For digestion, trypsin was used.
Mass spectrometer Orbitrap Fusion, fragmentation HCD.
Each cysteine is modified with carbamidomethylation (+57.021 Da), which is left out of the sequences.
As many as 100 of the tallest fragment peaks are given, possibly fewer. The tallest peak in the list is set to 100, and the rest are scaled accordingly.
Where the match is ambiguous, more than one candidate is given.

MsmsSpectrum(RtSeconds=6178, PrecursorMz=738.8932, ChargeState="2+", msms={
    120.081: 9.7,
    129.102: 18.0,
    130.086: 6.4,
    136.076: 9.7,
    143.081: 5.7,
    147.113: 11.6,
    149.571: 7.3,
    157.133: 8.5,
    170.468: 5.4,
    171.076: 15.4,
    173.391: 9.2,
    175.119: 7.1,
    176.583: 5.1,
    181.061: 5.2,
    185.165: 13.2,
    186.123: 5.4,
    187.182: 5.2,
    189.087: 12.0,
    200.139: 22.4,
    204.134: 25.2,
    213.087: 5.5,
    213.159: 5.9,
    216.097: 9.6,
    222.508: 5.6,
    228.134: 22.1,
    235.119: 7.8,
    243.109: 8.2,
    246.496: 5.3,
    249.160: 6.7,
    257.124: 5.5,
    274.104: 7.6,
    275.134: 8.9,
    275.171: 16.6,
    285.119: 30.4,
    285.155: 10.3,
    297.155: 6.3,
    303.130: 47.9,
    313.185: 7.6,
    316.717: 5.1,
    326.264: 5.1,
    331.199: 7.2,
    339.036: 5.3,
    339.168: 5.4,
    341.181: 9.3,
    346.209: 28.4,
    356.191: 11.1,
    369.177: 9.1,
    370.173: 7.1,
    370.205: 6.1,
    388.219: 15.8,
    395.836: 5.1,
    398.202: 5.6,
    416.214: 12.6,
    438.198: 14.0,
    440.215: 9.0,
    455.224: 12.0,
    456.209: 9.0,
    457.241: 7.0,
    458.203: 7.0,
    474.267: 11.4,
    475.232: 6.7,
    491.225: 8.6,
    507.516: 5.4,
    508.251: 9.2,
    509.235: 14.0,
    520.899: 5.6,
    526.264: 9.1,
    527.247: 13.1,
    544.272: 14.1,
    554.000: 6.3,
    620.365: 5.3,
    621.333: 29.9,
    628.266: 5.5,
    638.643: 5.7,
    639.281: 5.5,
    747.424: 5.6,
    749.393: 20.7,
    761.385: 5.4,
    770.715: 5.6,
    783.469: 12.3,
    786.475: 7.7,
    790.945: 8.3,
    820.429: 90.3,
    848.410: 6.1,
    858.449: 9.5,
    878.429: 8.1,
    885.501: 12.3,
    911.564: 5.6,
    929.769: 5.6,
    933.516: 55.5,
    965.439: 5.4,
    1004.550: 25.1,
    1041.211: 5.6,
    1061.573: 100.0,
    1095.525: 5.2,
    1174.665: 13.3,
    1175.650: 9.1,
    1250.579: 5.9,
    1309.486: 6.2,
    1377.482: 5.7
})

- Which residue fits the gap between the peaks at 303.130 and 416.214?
  It works out to 113.084, which fits leucine or isoleucine (L/I) (residue mass 113.084).

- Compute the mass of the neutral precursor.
  Multiplying (m/z − 1.00728) by 2 gives a neutral mass of 1475.772 Da.

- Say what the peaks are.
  {"immonium F": 120.081, "y1-H2O": 129.102, "y1-NH3": 130.086, "internal AA": 143.081, "y1": 147.113, "b2-H2O": 171.076, "y2-H2O": 186.123, "b2": 189.087, "internal NL-CO": 200.139, "y2": 204.134, "internal TN": 216.097, "internal NL": 228.134, "a3": 275.134, "y3": 275.171, "b3-H2O": 285.119, "internal NLG": 285.155, "b3": 303.130, "internal IAQ": 313.185, "y4": 346.209, "internal NLGA": 356.191, "a4": 388.219, "b4-H2O": 398.202, "b4": 416.214, "b5-H2O": 455.224, "b5-NH3": 456.209, "y5-NH3": 457.241, "y5": 474.267, "internal AQFQ": 475.232, "b6-H2O": 526.264, "b6-NH3": 527.247, "b6": 544.272, "y6": 621.333, "y7": 749.393, "y8": 820.429, "y9": 933.516, "y10": 1004.550, "y11": 1061.573, "y12": 1174.665}

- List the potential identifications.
  STNLGAIAQFQAAGK
Chance of being right: 99%
Other contenders: none